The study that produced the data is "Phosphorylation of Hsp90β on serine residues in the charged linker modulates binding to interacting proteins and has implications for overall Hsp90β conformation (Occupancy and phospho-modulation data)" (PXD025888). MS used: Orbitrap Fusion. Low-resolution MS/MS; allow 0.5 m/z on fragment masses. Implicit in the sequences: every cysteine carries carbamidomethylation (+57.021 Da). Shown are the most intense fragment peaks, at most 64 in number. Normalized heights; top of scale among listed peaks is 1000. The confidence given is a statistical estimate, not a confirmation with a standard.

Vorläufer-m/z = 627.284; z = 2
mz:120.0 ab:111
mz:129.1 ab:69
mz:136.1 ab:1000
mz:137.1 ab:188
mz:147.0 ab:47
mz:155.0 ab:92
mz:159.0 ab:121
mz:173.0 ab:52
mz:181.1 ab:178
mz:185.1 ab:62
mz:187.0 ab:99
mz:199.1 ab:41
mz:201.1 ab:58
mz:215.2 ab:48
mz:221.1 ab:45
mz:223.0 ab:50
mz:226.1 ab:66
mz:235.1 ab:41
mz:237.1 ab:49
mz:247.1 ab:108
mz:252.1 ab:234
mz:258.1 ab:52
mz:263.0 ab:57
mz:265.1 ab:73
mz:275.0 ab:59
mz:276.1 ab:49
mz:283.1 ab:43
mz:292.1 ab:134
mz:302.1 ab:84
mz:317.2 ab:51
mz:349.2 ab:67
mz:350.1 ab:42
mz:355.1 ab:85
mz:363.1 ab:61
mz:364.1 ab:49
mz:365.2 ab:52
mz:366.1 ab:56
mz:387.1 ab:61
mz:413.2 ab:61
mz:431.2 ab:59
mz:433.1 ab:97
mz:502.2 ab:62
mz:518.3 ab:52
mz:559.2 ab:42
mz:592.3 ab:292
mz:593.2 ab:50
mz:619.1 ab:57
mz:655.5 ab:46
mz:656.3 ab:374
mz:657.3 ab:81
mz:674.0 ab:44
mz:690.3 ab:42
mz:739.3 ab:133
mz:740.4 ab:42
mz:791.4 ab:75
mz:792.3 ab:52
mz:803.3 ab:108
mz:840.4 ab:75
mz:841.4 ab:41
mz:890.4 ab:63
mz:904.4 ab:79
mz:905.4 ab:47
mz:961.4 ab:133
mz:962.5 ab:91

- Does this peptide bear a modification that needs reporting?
  Yes, record oxidation on M9 and a heavy SILAC label on K10.

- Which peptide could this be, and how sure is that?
  DAYTFPQEM[Oxidation]K[Label:13C(6)15N(2)]
Confidence: high

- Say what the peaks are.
  120.0 [imm F]; 136.1 [imm Y]; 155.0 [y1]; 159.0 [a2]; 187.0 [b2]; 302.1 [y2]; 413.2 [y3-H2O]; 431.2 [y3]; 433.1 [b4-H2O]; 559.2 [y4]; 656.3 [y5]; 657.3 [y5 isotope]; 803.3 [y6]; 904.4 [y7]; 905.4 [y7 isotope]